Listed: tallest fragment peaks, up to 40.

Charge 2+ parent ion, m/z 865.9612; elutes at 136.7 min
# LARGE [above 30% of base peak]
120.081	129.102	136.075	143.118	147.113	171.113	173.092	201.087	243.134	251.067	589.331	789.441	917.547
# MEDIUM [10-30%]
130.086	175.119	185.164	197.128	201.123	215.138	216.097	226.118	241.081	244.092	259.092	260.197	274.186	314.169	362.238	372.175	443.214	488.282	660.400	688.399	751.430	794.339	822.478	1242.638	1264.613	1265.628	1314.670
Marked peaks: 147.11 [y1]; 260.20 [y2]; 488.28 [y4]; 589.33 [y5]; 688.40 [y6]; 789.44 [y7]; 917.55 [y8]; 201.09 [b2]; 314.17 [b3]; 443.21 [b4]; 129.10 [y1-H2O]; 130.09 [y1-NH3]; 173.09 [a2]; 372.18 [internal ELE]
ID: AELEEELKTVTNNLK - 0.99
Mods: none | Precursor mass error: -1.1 ppm | Intensity explained: 47% | Protein's organism: Homo sapiens | Precursor neutral mass: 1729.908 Da

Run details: Sample organism: Homo sapiens. Sample details: material: colon mucosa biopsy; clinical group: rheumatoid arthritis, gastrointestinal healthy; method: label-free LC-MS/MS, Q Exactive Plus, positive DDA. Spectra were acquired by HCD fragmentation.